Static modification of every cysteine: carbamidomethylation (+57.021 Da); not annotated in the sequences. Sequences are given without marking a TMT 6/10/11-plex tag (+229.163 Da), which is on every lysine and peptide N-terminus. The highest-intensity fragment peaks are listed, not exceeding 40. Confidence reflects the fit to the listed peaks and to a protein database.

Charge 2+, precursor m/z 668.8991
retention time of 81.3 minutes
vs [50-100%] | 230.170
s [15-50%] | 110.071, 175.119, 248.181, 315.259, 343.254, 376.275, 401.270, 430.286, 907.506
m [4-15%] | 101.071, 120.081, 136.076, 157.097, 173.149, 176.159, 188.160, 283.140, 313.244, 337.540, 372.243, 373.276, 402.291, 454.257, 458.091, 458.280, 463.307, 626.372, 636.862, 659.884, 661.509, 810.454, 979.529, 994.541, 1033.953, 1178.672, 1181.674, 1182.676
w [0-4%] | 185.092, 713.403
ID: LSPPSYSK - confident
Backbone bonds with an ion: 7 of 7; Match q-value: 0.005; Protein: Probable phospholipid-transporting ATPase IIB (Atp9b, P98195); Location: 1136-1143; Species: Mus musculus
Fragment annotation: 376.275 y1; 463.307 y2; 626.372 y3; 713.403 y4; 810.454 y5; 907.506 y6; 454.257 y6²⁺; 994.541 y7; 343.254 b1; 430.286 b2; 315.259 a1; 402.291 a2; 136.076 imm Y; 230.170 whole tag

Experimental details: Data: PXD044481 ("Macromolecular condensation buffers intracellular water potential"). Taxon: Mus musculus. Experimental condition: material: primary lung fibroblasts; tmt channels: control, hypoosmotic, hyperosmotic, low temperature, high temperature (duplicates) mixed in one run. Enzymatic digestion was performed using trypsin. The peptide ions were fragmented by HCD; the mass spectrometer was Q Exactive.